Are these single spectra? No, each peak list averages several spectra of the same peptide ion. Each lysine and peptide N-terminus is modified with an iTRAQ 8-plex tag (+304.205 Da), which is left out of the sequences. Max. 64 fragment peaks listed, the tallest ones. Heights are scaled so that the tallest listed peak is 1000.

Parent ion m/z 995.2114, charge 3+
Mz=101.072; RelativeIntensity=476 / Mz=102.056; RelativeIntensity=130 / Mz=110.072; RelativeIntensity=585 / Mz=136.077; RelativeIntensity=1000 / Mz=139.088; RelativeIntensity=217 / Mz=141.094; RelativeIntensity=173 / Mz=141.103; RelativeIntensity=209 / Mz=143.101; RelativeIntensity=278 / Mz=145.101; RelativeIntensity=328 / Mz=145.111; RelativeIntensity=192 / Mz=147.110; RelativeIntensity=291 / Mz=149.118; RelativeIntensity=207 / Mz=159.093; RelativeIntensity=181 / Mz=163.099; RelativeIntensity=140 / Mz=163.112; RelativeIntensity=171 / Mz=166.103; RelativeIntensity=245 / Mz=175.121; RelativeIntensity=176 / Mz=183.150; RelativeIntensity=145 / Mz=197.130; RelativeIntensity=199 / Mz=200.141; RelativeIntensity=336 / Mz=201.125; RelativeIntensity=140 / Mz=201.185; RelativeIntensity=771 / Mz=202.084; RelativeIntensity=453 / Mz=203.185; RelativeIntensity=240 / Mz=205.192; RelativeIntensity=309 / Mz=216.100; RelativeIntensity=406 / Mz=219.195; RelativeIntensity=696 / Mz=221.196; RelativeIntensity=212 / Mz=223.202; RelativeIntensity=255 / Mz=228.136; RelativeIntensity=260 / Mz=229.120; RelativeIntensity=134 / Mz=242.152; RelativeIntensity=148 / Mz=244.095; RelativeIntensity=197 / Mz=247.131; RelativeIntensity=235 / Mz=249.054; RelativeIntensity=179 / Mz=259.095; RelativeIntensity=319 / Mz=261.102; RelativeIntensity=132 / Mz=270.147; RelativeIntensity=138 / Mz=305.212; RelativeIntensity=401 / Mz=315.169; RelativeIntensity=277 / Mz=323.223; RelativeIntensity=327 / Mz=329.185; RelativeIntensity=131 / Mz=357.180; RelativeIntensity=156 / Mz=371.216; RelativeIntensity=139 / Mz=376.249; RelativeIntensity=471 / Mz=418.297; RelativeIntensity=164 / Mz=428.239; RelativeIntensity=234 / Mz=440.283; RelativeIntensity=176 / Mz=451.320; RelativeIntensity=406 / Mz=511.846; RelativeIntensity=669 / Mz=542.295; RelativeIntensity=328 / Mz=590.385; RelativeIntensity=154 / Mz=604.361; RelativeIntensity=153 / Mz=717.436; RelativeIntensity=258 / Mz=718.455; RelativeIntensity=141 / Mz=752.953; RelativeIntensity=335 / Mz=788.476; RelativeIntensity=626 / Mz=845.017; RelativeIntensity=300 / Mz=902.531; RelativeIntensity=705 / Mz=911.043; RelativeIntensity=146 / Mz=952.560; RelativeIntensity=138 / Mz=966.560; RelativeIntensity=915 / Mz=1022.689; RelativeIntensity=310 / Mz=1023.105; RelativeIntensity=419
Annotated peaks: 136.077 is immonium Y, 966.560 is b13++, 902.531 is b12++, 511.846 is b4++, 788.476 is b10++, 101.072 is immonium Q, 376.249 is b1+, 1023.105 is b14++, 305.212 is intact tag, 752.953 is b9++, 1022.689 is b4+, 845.017 is b11++, 315.169 is internal LSN, 717.436 is b8++, 247.131 is y2+, 357.180 is internal LDQ, 590.385 is b3+, 229.120 is y2-H2O+, 329.185 is internal SQL, 102.056 is immonium E
First choice: ATLKPEGQAALDQLYSQLSNLD [99%]
Formula: C117[13C]14H215N33[15N]2O43; Matched intensity: 42%; Protein: Outer membrane protein A (ompA, P0A910); Protein positions: 228-249

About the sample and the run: Taxon: Escherichia coli. Tandem mass spectra were obtained by HCD.